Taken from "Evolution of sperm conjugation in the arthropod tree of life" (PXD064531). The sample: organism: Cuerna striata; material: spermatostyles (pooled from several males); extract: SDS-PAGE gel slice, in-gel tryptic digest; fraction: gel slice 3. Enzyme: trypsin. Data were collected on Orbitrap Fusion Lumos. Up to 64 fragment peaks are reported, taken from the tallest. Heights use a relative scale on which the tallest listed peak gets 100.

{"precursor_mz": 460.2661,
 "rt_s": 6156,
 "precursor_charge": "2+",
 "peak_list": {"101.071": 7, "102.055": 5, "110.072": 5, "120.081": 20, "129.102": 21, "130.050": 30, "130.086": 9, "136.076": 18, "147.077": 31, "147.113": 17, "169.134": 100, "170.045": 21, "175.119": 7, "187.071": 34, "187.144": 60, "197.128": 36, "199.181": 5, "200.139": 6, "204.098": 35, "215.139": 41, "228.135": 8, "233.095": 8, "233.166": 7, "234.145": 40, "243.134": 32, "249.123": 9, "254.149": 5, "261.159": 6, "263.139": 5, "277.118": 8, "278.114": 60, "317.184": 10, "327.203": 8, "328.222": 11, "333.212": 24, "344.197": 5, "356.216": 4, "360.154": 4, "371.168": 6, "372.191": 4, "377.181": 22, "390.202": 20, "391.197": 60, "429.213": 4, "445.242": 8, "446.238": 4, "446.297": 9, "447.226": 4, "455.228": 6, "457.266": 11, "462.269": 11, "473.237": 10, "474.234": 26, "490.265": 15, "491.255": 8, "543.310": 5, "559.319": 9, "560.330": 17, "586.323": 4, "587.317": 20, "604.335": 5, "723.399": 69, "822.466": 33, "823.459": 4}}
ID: PVYNLVSK, near certain
Modifications: none
Calculated mass: 918.5175 Da
Precursor error: +0.2 ppm
Matched intensity: 58%
Bond coverage: 6 of 7
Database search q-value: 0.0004
Neutral mass: 918.518 Da
Peptide ends: one end was not made by the enzyme
Peak annotations: 169.134 (a2), 723.399 (y6), 278.114 (internal YN), 391.197 (internal YNL), 215.139 (y4-17(2+)), 234.145 (y2), 197.128 (b2), 822.466 (y7), 474.234 (b4), 333.212 (y3), 377.181 (internal VYN), 129.102 (y1-18), 587.317 (b5), 136.076 (Y immonium), 147.113 (y1), 490.265 (internal VYNL), 446.297 (y4), 559.319 (a5), 130.086 (y1-17), 228.135 (internal NL), 327.203 (internal NLV), 200.139 (internal NL-28), 543.310 (y5-17), 263.139 (internal VY), 446.238 (a4)